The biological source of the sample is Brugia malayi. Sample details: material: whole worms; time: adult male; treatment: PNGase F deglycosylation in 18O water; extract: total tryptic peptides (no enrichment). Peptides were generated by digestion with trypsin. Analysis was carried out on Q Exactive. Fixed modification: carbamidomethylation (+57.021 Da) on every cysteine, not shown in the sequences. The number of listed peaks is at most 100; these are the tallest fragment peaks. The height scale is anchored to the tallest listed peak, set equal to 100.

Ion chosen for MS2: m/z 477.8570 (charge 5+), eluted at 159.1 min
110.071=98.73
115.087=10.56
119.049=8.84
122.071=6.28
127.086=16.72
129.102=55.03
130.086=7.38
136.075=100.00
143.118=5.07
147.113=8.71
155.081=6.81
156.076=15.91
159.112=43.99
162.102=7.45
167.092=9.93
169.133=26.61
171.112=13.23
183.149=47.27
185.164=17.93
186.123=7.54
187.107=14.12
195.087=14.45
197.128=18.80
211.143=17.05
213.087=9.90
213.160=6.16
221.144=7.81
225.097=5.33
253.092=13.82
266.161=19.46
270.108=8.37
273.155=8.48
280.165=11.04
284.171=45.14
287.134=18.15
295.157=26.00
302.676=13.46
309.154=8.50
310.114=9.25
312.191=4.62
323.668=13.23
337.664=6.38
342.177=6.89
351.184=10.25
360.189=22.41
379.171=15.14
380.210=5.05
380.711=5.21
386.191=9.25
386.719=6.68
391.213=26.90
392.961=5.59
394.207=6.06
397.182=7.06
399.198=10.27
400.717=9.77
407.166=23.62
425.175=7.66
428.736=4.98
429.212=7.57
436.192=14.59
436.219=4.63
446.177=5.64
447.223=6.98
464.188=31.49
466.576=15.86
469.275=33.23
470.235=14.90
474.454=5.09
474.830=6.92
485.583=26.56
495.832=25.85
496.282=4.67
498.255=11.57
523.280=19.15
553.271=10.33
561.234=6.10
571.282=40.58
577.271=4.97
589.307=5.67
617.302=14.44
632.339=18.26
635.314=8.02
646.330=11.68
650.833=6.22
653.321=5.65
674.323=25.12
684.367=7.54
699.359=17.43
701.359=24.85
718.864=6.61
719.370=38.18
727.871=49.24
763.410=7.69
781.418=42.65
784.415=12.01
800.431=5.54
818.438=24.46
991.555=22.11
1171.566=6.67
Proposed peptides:
1. SGKPVYSVIGPDGHPLPITADHK | confident, 99%
Mass error: -0.1 ppm; Intensity explained: 75%; Backbone bonds with an ion: 16 of 22; Measured neutral mass: 2384.249 Da; Residues whose order the peaks leave open: S1-K3, P4-V5, D12-H14, P15-L16
Fragment matches:
y1	147.113
y2	284.171
y3	399.198
y4	470.235
y5	571.282
y6	684.367
y7	781.418
y7(2+)	391.213
y9	991.555
y9(2+)	496.282
y12(2+)	650.833
y13(2+)	699.359
y13(3+)	466.576
y14(2+)	727.871
y14(3+)	485.583
y15(2+)	784.415
y15(3+)	523.280
b3	273.155
b5	469.275
b6	632.339
b7	719.370
b7(2+)	360.189
b8	818.438
y1-H2O	129.102
y1-NH3	130.086
y2-H2O	266.161
y5-H2O	553.271
y7-H2O	763.410
y14-H2O(2+)	718.864
b7-H2O(2+)	351.184
b8-H2O	800.431
b8-H2O(2+)	400.717
parent-NH3(5+)	474.454
GP-CO internal	127.086
IG-CO internal	143.118
GP internal	155.081
SV-CO internal	159.112
GH-CO internal	167.092
PV-CO internal	169.133
IG internal	171.112
PL-CO internal	183.149
VI-CO internal	185.164
GK internal	186.123
SV internal	187.107
GH internal	195.087
PV internal	197.128
PL internal	211.143
PD internal	213.087
VI internal	213.160
DH-CO internal	225.097
DH internal	253.092
GPD internal	270.108
DGH internal	310.114
PIT internal	312.191
PDGH internal	407.166
TADH internal	425.175
PVYS internal	447.223
PITAD internal	498.255
PDGHPL internal	617.302
PITADH internal	635.314
immonium H	110.071
immonium Y	136.075